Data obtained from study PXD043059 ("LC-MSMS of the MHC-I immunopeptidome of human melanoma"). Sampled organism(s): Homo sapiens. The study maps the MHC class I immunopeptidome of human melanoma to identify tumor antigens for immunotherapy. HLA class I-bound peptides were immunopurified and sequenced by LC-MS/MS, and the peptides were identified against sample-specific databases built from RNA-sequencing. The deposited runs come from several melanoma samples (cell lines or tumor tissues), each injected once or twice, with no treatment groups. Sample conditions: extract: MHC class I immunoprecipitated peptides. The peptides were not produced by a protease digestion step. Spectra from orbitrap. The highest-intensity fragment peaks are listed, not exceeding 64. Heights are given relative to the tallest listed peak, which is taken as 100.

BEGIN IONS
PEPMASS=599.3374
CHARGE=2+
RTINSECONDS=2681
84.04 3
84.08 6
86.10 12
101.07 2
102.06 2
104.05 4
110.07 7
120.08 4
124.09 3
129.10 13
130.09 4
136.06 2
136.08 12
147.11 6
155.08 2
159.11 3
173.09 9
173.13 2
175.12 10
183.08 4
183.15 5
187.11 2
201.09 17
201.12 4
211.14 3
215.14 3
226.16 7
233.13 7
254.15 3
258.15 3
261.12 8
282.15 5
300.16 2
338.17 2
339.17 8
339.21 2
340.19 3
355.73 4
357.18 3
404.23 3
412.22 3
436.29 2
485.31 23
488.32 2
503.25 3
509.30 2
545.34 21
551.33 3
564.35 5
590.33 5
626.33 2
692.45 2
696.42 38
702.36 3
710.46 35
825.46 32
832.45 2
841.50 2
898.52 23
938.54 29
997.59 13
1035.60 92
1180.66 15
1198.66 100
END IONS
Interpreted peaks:
| m/z | ion |
|---|---|
| 147.11 | y1+ |
| 485.31 | y4+ |
| 710.46 | y6+ |
| 355.73 | y6++ |
| 841.50 | y7+ |
| 898.52 | y8+ |
| 997.59 | y9+ |
| 201.09 | b2+ |
| 300.16 | b3+ |
| 357.18 | b4+ |
| 129.10 | y1-H2O+ |
| 130.09 | y1-NH3+ |
| 258.15 | y2-NH3+ |
| 183.08 | b2-H2O+ |
| 282.15 | b3-H2O+ |
| 339.17 | b4-H2O+ |
| 102.06 | a1+ |
| 173.09 | a2+ |
| 590.33 | parent-H2O++ |
| 339.21 | internal PLQ |
| 436.29 | internal PKPL |
| 564.35 | internal PKPLQ |
| 84.04 | imm E-H2O |
| 84.08 | imm K-NH3 |
| 86.10 | imm L/I |
| 101.07 | imm Q |
| 104.05 | imm M |
Interpretation: EAVGMPKPLQK (0.99)
Calculated mass: 1196.6587 Da | Matched intensity: 33% | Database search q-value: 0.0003 | Organism: Homo sapiens | Observed mass: 1196.660 Da